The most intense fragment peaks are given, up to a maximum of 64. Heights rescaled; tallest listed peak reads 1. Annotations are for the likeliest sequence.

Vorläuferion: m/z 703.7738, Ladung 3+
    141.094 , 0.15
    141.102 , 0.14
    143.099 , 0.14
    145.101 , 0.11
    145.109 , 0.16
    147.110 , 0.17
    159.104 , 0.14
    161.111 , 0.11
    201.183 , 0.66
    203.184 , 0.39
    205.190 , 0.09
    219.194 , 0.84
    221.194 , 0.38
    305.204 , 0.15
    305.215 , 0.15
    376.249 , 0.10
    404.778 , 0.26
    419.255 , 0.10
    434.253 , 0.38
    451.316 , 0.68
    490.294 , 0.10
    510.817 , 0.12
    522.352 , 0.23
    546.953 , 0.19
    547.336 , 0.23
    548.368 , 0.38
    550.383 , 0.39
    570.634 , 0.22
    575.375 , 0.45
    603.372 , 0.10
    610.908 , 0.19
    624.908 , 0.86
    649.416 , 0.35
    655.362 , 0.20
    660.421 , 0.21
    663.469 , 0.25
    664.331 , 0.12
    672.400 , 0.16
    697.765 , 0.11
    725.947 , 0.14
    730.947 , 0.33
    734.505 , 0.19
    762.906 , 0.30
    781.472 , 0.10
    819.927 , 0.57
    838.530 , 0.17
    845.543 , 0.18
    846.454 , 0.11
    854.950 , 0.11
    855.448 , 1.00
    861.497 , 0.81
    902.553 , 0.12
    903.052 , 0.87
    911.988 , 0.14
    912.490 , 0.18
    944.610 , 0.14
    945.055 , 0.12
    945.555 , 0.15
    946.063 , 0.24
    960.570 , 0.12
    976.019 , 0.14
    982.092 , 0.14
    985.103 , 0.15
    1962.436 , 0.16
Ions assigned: [(624.908, "b(6)++"), (861.497, "y(5)+"), (451.316, "y(1)+"), (575.375, "b(5)++"), (548.368, "y(2)+"), (434.253, "b(1)+"), (649.416, "y(3)+"), (730.947, "b(8)++"), (547.336, "b(2)+"), (660.421, "b(3)+"), (838.530, "y(10)++"), (305.215, "tag ion"), (960.570, "y(6)+"), (697.765, "precursor-H2O+++"), (781.472, "b(9)++")]
Putative IDs:
1. (itraq8)-EILGK(itraq8)VPDTPK(itraq8) (99%)
PTMs: an iTRAQ 8-plex tag on the N-terminus, an iTRAQ 8-plex tag on K5 and an iTRAQ 8-plex tag on K11
Explained intensity: 32%
Backbone bonds with an ion: 8 of 10
Order taken from the database: G4-K5, P7-D8

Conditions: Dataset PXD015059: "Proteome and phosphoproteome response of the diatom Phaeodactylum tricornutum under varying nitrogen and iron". The sample material stems from Phaeodactylum tricornutum. Recorded for this sample: material: cells; fraction: fraction 1. Instrument of acquisition: LTQ Orbitrap Velos.